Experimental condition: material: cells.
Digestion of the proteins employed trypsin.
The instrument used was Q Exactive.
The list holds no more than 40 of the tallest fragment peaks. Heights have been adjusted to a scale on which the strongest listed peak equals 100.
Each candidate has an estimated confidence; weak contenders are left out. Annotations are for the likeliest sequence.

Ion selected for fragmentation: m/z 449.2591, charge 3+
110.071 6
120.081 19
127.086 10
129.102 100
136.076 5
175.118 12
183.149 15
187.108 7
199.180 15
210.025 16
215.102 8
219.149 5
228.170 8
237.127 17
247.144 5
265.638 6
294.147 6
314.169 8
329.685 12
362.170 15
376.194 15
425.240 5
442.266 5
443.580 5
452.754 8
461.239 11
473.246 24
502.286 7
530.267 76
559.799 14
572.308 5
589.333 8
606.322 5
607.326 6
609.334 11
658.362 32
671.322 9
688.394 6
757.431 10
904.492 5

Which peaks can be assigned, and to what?
175.118 y1, 376.194 y4, 473.246 y5, 237.127 y5^2+, 530.267 y6, 265.638 y6^2+, 658.362 y7, 329.685 y7^2+, 757.431 y8, 904.492 y9, 452.754 y9^2+, 502.286 y10^2+, 559.799 y11^2+, 609.334 y12^2+, 228.170 b2, 442.266 b4, 589.333 b5, 425.240 b4-NH3, 572.308 b5-NH3, 443.580 precursor-NH3^3+, 187.108 int(VD-CO), 215.102 int(VD), 219.149 int(VF-CO), 247.144 int(VF), 314.169 int(VDV), 362.170 int(DVF), 461.239 int(VDVF), 120.081 imm. F

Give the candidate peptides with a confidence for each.
KVDVFVKGPGSGR [very high]

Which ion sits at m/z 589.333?
The signal at m/z 589.333 corresponds to b5, namely the first 5 residues (KVDVF), charge 1+.